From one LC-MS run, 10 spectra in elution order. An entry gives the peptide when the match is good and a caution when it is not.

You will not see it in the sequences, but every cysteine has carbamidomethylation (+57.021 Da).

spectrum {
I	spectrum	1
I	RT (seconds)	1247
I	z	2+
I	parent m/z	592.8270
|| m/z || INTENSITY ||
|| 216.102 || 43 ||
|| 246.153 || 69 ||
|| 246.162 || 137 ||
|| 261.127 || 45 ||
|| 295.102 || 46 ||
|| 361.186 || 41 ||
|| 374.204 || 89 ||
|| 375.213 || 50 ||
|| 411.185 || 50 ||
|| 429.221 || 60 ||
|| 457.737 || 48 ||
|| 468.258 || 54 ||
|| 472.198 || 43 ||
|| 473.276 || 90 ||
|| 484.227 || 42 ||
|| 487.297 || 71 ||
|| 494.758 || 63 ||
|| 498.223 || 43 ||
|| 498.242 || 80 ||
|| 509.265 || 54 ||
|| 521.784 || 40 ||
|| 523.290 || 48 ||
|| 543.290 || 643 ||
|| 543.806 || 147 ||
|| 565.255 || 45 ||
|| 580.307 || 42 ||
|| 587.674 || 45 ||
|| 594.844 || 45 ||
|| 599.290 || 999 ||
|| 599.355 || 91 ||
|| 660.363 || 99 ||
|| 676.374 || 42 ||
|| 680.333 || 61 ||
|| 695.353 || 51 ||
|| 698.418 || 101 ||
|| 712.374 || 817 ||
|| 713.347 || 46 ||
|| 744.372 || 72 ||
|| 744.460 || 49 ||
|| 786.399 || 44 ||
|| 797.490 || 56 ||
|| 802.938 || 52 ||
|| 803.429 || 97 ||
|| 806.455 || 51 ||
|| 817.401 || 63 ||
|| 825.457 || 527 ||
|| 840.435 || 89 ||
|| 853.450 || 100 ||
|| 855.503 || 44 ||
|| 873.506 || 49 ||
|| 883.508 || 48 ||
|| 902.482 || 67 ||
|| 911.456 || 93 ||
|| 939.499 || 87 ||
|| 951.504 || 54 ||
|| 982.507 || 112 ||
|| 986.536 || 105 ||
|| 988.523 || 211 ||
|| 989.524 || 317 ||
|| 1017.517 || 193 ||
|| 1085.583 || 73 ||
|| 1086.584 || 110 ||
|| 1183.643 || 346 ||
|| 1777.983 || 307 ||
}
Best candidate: VPYIITHDAR
ID confidence: long shot, 35%
Lower-ranked matches: VPYILTHDAR (long shot, 30%); VPYLLTHDAR (long shot, 30%)
Fragment annotation for the first candidate:
ion	m/z
y2	246.15
y3	361.19
y4	498.24
y5	599.29
y6	712.37
y7	825.46
y8	988.52
y9	1085.58
y9^2	543.29
b4	473.28
b8	939.50
y6-NH3	695.35
b7-H2O	806.46

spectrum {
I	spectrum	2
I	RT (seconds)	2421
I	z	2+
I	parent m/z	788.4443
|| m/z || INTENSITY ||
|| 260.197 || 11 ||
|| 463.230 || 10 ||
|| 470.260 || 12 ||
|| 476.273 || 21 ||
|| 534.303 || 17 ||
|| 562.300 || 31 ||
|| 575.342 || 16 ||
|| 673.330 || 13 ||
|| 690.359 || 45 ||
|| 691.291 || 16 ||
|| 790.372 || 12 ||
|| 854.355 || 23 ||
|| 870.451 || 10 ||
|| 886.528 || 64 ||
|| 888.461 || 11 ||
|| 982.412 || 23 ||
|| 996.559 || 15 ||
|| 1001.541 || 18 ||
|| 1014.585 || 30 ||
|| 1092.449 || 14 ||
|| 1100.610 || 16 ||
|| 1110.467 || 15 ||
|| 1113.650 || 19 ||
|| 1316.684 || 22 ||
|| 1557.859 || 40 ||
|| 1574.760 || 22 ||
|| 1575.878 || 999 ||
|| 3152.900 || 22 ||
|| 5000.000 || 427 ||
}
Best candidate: KGNYVQPTIVTDLK
ID confidence: near certain, 99%
Mass error: +4.6 ppm; Intensity explained: 68%; Cleavages seen: 7 of 13; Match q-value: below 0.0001
Fragment annotation:
ion	m/z
y2	260.20
y4	476.27
y5	575.34
y8	886.53
y9	1014.59
y10	1113.65
b4	463.23
b5	562.30
b6	690.36
b8	888.46
b9	1001.54
b10	1100.61
b12	1316.68
b6-NH3	673.33
b8-H2O	870.45
a5	534.30
precursor	1575.88

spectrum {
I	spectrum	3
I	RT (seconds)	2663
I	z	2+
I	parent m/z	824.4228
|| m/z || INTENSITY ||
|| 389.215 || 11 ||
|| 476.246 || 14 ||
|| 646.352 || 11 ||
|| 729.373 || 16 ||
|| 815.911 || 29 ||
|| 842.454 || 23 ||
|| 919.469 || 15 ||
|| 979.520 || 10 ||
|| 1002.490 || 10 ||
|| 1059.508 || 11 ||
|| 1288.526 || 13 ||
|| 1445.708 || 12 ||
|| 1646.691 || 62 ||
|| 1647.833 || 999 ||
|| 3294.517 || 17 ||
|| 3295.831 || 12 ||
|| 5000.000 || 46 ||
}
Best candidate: RGECLLLCGISNAGK
ID confidence: very likely, 90%
Mass error: +4.7 ppm; Intensity explained: 87%; Cleavages seen: 6 of 14; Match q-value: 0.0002
Fragment annotation:
ion	m/z
y4	389.22
y5	476.25
y7	646.35
y9	919.47
b6	729.37
b7	842.45
b8	1002.49
b9	1059.51
precursor-NH3^2	815.91
precursor	1647.83

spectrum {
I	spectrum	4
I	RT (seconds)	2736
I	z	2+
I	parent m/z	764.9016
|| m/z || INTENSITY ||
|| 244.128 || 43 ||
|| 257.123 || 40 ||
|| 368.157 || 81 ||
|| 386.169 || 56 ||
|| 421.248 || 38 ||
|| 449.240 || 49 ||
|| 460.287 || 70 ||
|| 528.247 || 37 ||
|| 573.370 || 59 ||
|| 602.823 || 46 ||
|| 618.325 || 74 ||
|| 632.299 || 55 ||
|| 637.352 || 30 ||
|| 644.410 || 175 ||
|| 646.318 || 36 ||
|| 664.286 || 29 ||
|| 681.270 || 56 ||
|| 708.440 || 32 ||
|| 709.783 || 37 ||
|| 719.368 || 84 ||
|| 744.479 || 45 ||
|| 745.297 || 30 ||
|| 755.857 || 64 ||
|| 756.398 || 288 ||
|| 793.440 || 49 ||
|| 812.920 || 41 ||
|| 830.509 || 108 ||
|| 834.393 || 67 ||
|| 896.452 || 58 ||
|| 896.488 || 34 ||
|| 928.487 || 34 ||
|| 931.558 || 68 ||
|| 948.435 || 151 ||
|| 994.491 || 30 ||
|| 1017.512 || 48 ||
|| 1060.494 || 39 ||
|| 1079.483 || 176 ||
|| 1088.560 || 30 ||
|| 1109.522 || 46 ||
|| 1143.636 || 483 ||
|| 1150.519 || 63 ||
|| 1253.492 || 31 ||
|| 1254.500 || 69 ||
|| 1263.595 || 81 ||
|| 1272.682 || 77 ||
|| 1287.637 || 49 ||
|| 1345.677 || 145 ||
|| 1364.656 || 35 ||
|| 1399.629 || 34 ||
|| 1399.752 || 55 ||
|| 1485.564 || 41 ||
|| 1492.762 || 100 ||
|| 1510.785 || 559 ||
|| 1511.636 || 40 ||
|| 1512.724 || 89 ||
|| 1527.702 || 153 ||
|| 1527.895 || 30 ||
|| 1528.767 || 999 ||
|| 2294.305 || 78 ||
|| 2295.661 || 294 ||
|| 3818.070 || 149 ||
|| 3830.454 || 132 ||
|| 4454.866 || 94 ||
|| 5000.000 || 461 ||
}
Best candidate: QQEPDTSVAITAIR
ID confidence: near certain, 99%
Mass error: -0.4 ppm; Intensity explained: 22%; Cleavages seen: 7 of 13; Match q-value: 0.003
Fragment annotation:
ion	m/z
y4	460.29
y5	573.37
y6	644.41
y8	830.51
y9	931.56
y11	1143.64
y12	1272.68
b2	257.12
b3	386.17
b3-H2O	368.16
precursor-NH3^2	756.40

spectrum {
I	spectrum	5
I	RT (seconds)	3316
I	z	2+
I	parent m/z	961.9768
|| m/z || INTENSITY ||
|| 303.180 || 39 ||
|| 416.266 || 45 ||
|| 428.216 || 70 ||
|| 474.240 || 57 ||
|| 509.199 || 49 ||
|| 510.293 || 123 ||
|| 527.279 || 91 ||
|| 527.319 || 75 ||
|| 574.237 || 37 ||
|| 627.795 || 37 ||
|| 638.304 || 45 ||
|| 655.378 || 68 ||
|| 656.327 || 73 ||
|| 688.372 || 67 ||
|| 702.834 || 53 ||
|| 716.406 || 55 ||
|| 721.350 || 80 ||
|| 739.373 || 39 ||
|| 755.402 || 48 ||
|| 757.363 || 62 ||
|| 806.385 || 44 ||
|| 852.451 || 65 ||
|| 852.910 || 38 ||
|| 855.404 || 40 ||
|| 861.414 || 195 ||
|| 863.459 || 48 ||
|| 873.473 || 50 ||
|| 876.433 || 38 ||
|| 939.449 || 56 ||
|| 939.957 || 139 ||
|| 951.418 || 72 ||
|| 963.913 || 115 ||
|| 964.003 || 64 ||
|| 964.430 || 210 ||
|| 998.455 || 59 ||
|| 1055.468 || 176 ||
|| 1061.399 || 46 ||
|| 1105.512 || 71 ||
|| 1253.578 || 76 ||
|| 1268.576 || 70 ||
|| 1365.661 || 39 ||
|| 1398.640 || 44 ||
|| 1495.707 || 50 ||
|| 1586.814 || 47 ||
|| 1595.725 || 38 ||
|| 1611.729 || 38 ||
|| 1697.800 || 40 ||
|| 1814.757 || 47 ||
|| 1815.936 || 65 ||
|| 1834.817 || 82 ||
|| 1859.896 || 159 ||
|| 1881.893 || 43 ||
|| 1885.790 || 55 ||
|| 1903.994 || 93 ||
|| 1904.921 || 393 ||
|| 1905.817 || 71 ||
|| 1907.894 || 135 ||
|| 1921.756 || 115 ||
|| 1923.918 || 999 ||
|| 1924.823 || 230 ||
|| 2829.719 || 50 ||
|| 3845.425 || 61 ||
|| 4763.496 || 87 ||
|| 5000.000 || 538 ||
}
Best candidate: NLLSVQYNDCSNVIQR
ID confidence: very likely, 90%
Mass error: +3.9 ppm; Intensity explained: 10%; Cleavages seen: 8 of 15; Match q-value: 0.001
Fragment annotation:
ion	m/z
y2	303.18
y3	416.27
y6	716.41
y7	876.43
y9	1105.51
y10	1268.58
y12	1495.71
b5	527.32
b6	655.38
b5-NH3	510.29

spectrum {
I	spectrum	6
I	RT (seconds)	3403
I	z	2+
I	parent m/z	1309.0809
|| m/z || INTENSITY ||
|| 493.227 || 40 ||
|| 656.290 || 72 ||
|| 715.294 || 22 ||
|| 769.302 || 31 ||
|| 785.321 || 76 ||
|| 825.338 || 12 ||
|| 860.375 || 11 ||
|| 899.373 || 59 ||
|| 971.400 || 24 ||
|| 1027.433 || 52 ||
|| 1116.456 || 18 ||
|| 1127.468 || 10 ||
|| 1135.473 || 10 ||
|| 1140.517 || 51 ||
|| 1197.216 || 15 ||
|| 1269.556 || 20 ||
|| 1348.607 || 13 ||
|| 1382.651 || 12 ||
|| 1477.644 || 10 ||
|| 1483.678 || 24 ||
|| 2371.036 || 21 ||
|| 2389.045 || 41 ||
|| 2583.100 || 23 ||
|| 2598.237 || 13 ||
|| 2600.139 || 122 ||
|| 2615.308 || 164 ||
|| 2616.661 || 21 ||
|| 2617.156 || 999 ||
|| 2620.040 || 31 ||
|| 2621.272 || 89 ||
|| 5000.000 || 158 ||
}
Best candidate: EVQENDAGQYTLELQNEYGSDSK
ID confidence: near certain, 99%
Mass error: +0.3 ppm; Intensity explained: 71%; Cleavages seen: 12 of 22; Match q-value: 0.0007
Fragment annotation:
ion	m/z
y5	493.23
y6	656.29
y7	785.32
y8	899.37
y9	1027.43
y10	1140.52
y11	1269.56
y12	1382.65
y13	1483.68
y21	2389.05
b6	715.29
b9	971.40
b12	1348.61
b13	1477.64
y21-H2O	2371.04
b7-NH3	769.30
b8-H2O	825.34
b10-H2O	1116.46
precursor	2617.16

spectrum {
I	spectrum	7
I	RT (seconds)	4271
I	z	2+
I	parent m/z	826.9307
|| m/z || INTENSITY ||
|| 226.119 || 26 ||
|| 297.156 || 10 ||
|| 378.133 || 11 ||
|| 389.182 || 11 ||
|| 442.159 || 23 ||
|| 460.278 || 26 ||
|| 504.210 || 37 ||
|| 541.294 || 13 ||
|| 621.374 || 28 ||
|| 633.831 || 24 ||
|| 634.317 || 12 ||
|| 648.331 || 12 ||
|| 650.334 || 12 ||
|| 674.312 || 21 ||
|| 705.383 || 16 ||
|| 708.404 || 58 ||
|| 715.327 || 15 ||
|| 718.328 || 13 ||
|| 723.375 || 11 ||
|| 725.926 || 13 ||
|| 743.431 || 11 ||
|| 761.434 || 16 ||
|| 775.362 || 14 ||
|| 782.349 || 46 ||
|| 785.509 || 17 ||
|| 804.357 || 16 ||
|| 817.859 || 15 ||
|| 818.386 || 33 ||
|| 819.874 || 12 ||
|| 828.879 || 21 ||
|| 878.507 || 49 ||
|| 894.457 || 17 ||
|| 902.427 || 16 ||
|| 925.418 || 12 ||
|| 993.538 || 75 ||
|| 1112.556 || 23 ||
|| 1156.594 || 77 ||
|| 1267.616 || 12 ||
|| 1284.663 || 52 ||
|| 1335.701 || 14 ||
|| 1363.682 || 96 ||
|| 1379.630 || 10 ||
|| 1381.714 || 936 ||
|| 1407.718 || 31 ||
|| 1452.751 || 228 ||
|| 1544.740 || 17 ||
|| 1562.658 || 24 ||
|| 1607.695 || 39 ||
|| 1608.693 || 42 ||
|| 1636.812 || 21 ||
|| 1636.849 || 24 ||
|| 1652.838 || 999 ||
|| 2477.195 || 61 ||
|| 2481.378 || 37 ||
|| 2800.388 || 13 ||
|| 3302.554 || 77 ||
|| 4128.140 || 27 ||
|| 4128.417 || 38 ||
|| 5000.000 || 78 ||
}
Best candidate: SLAPQYDGLSYGLIR
ID confidence: toss-up, 45%
Lower-ranked matches: SLAPQYDGLSYGLLR (toss-up, 45%)
Fragment annotation for the first candidate:
ion	m/z
y5	621.37
y6	708.40
y8	878.51
y9	993.54
y10	1156.59
y11	1284.66
y12	1381.71
y13	1452.75
b7	775.36
y11-H2O^2	633.83
y11-NH3^2	634.32
internal-PQ	226.12
internal-APQ	297.16
internal-PQY	389.18
internal-PQYD	504.21
internal-PQYDGL	674.31

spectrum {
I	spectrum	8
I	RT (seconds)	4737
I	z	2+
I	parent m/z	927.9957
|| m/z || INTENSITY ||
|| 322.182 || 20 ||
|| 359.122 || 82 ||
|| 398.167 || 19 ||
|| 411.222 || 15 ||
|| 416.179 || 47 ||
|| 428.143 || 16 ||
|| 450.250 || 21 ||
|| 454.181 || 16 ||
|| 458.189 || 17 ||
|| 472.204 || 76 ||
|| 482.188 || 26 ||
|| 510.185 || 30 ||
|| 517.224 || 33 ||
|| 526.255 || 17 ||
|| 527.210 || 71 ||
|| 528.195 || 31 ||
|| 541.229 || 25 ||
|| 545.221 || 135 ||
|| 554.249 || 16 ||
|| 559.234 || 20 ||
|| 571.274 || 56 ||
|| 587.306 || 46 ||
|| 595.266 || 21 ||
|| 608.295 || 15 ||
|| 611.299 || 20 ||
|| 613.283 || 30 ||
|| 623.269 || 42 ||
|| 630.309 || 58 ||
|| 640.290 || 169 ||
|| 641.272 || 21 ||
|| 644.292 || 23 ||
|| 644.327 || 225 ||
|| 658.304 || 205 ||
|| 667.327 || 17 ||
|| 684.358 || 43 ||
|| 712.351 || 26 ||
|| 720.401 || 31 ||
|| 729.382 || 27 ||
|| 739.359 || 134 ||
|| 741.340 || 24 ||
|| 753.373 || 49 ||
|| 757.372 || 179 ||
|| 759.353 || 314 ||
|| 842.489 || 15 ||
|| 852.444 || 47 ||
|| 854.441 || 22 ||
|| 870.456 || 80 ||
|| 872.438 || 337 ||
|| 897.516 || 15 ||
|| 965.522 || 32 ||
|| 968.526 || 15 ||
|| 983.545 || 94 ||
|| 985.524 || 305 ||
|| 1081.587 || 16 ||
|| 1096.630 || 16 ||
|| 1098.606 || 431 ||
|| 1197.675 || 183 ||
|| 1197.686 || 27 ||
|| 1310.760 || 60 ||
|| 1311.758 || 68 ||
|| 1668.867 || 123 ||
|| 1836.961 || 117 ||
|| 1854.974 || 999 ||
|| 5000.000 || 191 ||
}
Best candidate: SVNDELVLLIDGHQFR
ID confidence: near certain, 99%
Mass error: +7.2 ppm; Intensity explained: 83%; Cleavages seen: 11 of 15; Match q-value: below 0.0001; Source protein: Methylcrotonoyl-CoA carboxylase subunit alpha, mitochondrial (EDS130_LOCUS9910, A0A815JAX2)
Fragment annotation:
ion	m/z
y3	450.25
y4	587.31
y5	644.33
y6	759.35
y7	872.44
y8	985.52
y9	1098.61
y10	1197.68
y11	1310.76
y12^2	720.40
y14	1668.87
b4	416.18
b5	545.22
b6	658.30
b7	757.37
b8	870.46
b9	983.55
b10	1096.63
y6-H2O	741.34
y9-NH3	1081.59
b4-H2O	398.17
b5-H2O	527.21
b5-NH3	528.20
b6-H2O	640.29
b6-NH3	641.27
b7-H2O	739.36
b8-H2O	852.44
b9-H2O	965.52
a5	517.22
a6	630.31
a7	729.38
precursor	1854.97
internal-NDE	359.12
internal-VNDE	458.19
internal-NDEL	472.20
y11 13C	1311.76

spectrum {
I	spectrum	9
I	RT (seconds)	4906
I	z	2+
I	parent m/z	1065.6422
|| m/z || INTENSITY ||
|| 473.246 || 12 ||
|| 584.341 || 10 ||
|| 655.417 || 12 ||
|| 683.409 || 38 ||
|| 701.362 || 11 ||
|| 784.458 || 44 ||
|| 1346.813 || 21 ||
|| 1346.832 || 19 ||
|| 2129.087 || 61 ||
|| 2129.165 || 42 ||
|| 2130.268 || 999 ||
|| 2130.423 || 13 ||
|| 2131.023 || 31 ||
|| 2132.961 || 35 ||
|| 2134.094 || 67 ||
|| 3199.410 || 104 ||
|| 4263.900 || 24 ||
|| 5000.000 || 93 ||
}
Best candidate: KGGVELVTPPLNGLILPGVTR
ID confidence: toss-up, 60%
Fragment annotation:
ion	m/z
y13	1346.81
b6	584.34
b7	683.41
b8	784.46
a7	655.42
precursor	2130.27

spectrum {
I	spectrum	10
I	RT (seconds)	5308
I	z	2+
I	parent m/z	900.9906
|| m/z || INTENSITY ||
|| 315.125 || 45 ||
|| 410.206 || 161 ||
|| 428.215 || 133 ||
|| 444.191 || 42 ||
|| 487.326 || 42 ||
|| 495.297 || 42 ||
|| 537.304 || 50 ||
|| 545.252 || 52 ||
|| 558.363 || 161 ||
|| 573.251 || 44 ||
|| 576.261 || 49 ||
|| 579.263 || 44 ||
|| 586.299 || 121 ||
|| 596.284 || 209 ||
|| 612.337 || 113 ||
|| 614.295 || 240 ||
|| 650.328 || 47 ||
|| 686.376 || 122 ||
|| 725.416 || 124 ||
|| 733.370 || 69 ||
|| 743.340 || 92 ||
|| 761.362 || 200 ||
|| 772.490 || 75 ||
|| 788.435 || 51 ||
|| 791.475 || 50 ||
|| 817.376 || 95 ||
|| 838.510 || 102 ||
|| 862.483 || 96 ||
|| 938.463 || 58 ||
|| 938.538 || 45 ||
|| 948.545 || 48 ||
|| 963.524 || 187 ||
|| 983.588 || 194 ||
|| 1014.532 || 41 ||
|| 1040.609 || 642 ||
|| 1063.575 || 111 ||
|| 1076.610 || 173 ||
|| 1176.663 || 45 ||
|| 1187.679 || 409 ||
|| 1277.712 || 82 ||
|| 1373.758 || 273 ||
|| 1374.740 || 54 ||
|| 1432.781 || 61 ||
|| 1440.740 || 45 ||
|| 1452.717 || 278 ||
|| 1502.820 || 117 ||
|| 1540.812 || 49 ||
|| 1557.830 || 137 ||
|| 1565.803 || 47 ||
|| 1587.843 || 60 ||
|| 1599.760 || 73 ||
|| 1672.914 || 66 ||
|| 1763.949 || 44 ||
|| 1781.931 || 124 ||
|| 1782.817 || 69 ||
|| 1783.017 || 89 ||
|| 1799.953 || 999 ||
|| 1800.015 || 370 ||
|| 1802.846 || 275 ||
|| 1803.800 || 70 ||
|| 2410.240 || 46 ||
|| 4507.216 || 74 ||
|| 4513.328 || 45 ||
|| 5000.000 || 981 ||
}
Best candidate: EIGQWFGPNTIAQVLK
ID confidence: very likely, 90%
Mass error: +5.3 ppm; Intensity explained: 32%; Cleavages seen: 7 of 15; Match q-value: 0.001
Fragment annotation:
ion	m/z
y4	487.33
y5	558.36
y7	772.49
y9	983.59
y10	1040.61
y11	1187.68
y12	1373.76
b4	428.22
b5	614.30
b6	761.36
b4-H2O	410.21
b5-H2O	596.28
a5	586.30
a6	733.37
Likely co-fragmented peptide: ILAAGGEILTFDQLALR (2+, m/z 901.01): b7 612.34, b8 725.42, b9 838.51, y7 862.48, y8 963.52, y9 1076.61, y13 1432.78

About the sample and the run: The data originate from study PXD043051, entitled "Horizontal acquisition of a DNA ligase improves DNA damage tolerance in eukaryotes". The sample analysed here came from Adineta vaga. Sample details: material: whole animal soluble protein extract. The proteins had been digested by trypsin. Measurements were performed with timsTOF Pro as the instrument.